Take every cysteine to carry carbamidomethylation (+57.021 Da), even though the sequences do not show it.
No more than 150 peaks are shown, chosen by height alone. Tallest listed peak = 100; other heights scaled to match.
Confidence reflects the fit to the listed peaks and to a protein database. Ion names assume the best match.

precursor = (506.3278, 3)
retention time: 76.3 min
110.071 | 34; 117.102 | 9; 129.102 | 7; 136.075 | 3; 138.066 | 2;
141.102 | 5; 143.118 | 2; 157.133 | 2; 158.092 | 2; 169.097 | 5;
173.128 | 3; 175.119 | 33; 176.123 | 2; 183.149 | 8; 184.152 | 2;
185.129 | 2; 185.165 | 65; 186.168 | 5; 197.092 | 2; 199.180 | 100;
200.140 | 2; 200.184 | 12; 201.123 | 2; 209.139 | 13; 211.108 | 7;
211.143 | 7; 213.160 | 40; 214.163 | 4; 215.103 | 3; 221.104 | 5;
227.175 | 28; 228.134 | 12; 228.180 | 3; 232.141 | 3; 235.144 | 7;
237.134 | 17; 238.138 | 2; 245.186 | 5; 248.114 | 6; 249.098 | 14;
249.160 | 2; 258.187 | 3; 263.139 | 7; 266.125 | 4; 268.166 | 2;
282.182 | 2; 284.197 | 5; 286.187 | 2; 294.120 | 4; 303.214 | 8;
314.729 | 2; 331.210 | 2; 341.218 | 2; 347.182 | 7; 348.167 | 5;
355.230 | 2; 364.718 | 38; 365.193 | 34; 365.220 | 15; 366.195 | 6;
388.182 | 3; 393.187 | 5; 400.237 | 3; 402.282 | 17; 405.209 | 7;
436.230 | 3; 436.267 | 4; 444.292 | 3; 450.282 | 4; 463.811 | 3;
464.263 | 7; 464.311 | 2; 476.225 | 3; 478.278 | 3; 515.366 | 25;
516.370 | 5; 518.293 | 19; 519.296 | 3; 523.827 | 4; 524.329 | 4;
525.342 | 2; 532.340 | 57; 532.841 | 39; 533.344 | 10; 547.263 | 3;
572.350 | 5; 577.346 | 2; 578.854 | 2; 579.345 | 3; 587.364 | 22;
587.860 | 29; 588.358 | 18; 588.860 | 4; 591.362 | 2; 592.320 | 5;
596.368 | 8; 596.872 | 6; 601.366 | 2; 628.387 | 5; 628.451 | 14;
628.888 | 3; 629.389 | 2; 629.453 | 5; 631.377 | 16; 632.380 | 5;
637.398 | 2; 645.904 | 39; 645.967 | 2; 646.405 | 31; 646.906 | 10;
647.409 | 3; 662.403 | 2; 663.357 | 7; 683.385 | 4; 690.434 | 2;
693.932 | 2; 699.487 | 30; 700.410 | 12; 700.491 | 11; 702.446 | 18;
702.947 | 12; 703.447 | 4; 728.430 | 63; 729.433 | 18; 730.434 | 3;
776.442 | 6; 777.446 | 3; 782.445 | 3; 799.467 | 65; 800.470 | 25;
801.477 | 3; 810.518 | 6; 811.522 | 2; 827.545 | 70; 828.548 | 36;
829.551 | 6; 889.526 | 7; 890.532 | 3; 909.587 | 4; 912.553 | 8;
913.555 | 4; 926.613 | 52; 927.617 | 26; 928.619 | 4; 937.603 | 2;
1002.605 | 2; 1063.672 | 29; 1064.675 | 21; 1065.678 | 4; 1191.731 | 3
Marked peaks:
  175.119 y(1) +R
  303.214 y(2) +K
  402.282 y(3) +V
  515.366 y(4) +L
  258.187 y(4)++
  628.451 y(5) +L
  314.729 y(5)++
  699.487 y(6) +A
  827.545 y(7) +Q
  926.613 y(8) +V
  463.811 y(8)++
  1063.672 y(9) +H
  532.340 y(9)++
  1191.731 y(10) +Q
  596.368 y(10)++
  645.904 y(11)++ +V
  702.446 y(12)++ +I
  227.175 b(2) +LI
  591.362 b(5) +VQH
  690.434 b(6) +V
  889.526 b(8) +QA
  1002.605 b(9) +L
  158.092 y(1)-NH3
  286.187 y(2)-NH3
  810.518 y(7)-NH3
  909.587 y(8)-NH3
  523.827 y(9)-NH3++
  587.860 y(10)-NH3++
  693.932 y(12)-NH3++
  199.180 a(2)
  157.133 int. AL-CO
  185.129 int. AL
  200.140 int. VQ-CO
  209.139 int. HV-CO
  228.134 int. VQ
  237.134 int. HV
  266.125 int. QH
  341.218 int. IVQ
  365.193 int. VQH
  436.230 int. HVQA
  464.263 int. VQHV
  478.278 int. IVQH
  110.071 Imm-H
  176.123 y(1) isotope
  200.184 a(2) isotope
  228.180 b(2) isotope
  238.138 int. HV isotope
  366.195 int. VQH isotope
  464.311 y(8)++ isotope
  516.370 y(4) isotope
  524.329 y(9)-NH3++ isotope
  532.841 y(9)++ isotope
  533.344 y(9)++ 2nd isotope
  588.358 y(10)-NH3++ isotope
  588.860 y(10)-NH3++ 2nd isotope
  596.872 y(10)++ isotope
  629.453 y(5) isotope
  646.405 y(11)++ isotope
  646.906 y(11)++ 2nd isotope
  647.409 y(11)++ 3rd isotope
  700.491 y(6) isotope
  702.947 y(12)++ isotope
  703.447 y(12)++ 2nd isotope
  811.522 y(7)-NH3 isotope
  828.548 y(7) isotope
  829.551 y(7) 2nd isotope
  890.532 b(8) isotope
  927.617 y(8) isotope
  928.619 y(8) 2nd isotope
  1064.675 y(9) isotope
  1065.678 y(9) 2nd isotope
Likeliest peptide: LIVQHVQALLVKR
Estimated confidence: confident, 99%
Calculated mass: 1515.9613 Da
Matched intensity: 60%
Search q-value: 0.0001
Protein: Retinal-specific phospholipid-transporting ATPase ABCA4 (ABCA4, F1MWM0)
Protein positions: 1348-1360
Species: Bos taurus
Probably mixed in: VIAPLLTER/2 at m/z 506.31, with b(2) 213.160, b(3) 284.197, y(3) 405.209, y(4) 518.293, y(5) 631.377, y(6) 728.430, y(7) 799.467, y(8) 912.553

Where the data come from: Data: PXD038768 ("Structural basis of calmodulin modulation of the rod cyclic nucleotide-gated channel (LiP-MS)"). Biological source: Bos taurus. Experimental condition: material: rod outer segment membranes. Protein digestion was performed with trypsin. Fragment spectra were generated by HCD and measured on Orbitrap Exploris 480.